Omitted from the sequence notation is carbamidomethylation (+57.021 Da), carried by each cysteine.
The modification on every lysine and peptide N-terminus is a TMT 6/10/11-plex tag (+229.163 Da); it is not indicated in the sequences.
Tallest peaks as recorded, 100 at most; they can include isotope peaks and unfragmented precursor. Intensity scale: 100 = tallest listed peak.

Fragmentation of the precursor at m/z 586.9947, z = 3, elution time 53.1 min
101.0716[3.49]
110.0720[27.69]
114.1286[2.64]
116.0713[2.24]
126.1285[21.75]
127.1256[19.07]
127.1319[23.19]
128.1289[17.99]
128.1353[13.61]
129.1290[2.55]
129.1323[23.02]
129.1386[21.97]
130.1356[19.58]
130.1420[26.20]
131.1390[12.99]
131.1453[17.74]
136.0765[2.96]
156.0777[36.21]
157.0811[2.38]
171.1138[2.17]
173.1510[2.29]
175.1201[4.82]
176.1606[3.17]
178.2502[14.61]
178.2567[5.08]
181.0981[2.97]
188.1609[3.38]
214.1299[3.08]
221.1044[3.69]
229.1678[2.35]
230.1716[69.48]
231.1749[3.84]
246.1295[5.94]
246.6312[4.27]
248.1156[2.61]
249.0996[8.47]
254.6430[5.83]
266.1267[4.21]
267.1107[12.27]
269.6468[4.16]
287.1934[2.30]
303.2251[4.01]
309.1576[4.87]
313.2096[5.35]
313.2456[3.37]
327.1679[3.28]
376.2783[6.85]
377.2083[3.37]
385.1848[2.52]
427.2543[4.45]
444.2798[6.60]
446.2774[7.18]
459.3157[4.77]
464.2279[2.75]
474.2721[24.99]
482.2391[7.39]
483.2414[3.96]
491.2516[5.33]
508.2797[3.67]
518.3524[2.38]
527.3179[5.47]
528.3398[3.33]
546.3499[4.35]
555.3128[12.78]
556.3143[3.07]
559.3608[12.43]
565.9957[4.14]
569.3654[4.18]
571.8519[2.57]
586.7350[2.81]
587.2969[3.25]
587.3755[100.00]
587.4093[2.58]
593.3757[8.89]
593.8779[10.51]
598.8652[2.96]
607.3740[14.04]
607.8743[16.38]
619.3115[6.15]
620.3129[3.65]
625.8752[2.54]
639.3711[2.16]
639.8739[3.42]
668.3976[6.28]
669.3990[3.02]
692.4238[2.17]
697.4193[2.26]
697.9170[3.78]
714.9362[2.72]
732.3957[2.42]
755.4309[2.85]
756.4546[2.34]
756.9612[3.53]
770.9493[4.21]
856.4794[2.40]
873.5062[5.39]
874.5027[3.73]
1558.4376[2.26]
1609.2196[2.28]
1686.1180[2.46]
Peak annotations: 156.0777 [y1], 385.1848 [y3], 482.2391 [y4], 377.2083 [b1], 491.2516 [b2], 619.3115 [b3], 732.3957 [b4], 639.3711 [b7++], 266.1267 [y2-H2O], 267.1107 [y2-NH3], 464.2279 [y4-H2O], 427.2543 [b2-CH4SO], 555.3128 [b3-CH4SO], 668.3976 [b4-CH4SO], 755.4309 [b5-CH4SO], 856.4794 [b6-CH4SO], 309.1576 [internal-PTQ-H2O], 327.1679 [internal-PTQ], 528.3398 [internal-STK-H2O], 546.3499 [internal-STK], 101.0716 [imm Q], 110.0720 [imm H], 230.1716 [whole tag], 126.1285 [reporter], 127.1256 [reporter], 127.1319 [reporter], 128.1289 [reporter], 128.1353 [reporter], 129.1290 [reporter], 129.1323 [reporter], 129.1386 [reporter], 130.1356 [reporter], 130.1420 [reporter], 131.1390 [reporter], 131.1453 [reporter], 157.0811 [y1 M+1], 231.1749 [whole tag M+1], 483.2414 [y4 M+1], 556.3143 [b3-CH4SO M+1], 620.3129 [b3 M+1], 669.3990 [b4-CH4SO M+1]
Best hit: M[Oxidation]NQLSTKPTQH [confident, 99%]
Calculated monoisotopic mass: 1757.9500 Da; Peptide ends: one end was not made by the enzyme; Residues whose order the peaks leave open: S5-K7, T9-Q10

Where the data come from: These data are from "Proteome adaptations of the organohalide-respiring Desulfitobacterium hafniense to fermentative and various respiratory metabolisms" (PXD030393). Sample source (organism): Desulfitobacterium hafniense DCB-2. Conditions of this sample: strain: DCB-2; material: cells; extract: OFF-Gel peptide fraction; fraction: 12. The protease used was trypsin. The instrument was Orbitrap Fusion Lumos, and the fragmentation method was HCD.